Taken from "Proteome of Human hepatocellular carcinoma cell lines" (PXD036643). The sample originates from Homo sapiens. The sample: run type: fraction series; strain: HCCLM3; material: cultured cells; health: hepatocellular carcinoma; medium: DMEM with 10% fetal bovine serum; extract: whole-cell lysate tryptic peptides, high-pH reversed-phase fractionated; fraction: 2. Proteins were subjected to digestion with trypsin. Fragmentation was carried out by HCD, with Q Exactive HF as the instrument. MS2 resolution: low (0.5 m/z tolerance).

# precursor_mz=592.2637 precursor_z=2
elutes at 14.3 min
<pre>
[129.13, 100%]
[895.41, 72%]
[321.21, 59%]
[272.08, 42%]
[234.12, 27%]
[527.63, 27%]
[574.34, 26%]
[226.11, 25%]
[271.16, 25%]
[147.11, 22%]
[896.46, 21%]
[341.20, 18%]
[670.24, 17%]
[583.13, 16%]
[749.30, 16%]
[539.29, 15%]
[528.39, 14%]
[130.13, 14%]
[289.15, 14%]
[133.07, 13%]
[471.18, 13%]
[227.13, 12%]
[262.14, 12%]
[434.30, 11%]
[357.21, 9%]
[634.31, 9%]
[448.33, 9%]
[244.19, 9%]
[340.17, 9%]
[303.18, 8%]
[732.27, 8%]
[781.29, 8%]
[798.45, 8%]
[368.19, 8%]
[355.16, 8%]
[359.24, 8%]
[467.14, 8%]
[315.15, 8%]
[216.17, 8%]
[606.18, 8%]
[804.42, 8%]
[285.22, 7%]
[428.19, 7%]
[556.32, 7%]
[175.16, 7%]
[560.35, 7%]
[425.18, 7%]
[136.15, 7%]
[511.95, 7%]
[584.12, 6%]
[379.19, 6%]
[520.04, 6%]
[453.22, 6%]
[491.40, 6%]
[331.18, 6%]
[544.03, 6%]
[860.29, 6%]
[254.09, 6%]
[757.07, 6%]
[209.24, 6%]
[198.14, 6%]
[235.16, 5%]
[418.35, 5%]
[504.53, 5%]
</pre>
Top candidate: C(+57.02)KPQMNYDK
Estimated confidence: firm, 99%
Other contenders: none found
Mods: carbamidomethylation on C1
Elemental formula: C49H78N14O16S2
Error: -2.8 ppm
Backbone bonds with an ion: 7 of 8
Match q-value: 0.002
Observed mass: 1182.513 Da
Order not shown by the fragments: C1-K2
Assigned peaks:
  129.13 y1-H2O
  895.41 y7
  272.08 b2-NH3
  271.16 b2-H2O
  147.11 y1
  896.46 y7 iso1
  670.24 y5
  583.13 precursor-H2O++
  539.29 y4
  289.15 b2
  133.07 a1
  262.14 y2
  448.33 y7++
  244.19 y2-H2O
  781.29 y6-NH3
  798.45 y6
  368.19 b3-H2O
  425.18 y3
  136.15 imm(Y)